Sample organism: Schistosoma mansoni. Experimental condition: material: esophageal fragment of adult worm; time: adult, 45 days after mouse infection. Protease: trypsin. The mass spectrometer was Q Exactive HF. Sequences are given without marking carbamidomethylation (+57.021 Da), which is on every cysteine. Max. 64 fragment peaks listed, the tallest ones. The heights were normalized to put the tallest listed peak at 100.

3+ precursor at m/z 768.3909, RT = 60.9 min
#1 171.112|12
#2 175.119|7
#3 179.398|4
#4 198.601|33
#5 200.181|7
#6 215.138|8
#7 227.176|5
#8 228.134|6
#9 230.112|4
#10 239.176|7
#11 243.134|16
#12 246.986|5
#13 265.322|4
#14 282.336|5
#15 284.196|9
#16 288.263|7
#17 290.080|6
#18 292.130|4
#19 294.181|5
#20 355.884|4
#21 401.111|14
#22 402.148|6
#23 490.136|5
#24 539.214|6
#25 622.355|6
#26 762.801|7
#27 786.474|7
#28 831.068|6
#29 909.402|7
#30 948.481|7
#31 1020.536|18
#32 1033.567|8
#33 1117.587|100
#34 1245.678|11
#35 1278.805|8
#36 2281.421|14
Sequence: GLLEVQECEKPPSVDLTNFK
Est. probability: 90%
Mods: only the fixed ones; Molecular formula: C101H163N25O34S; Calculated monoisotopic mass: 2302.1515 Da; Precursor mass error: -0.3 ppm; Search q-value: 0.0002
Matched peaks: 171.11 [b2] | 215.14 [int LT] | 227.18 [int LL] | 228.13 [int VQ] | 243.13 [int LE] | 284.20 [b3] | 290.08 [int EC] | 294.18 [y2] | 622.36 [y5] | 948.48 [b17^2+] | 1020.54 [y9] | 1117.59 [y10] | 1245.68 [y11]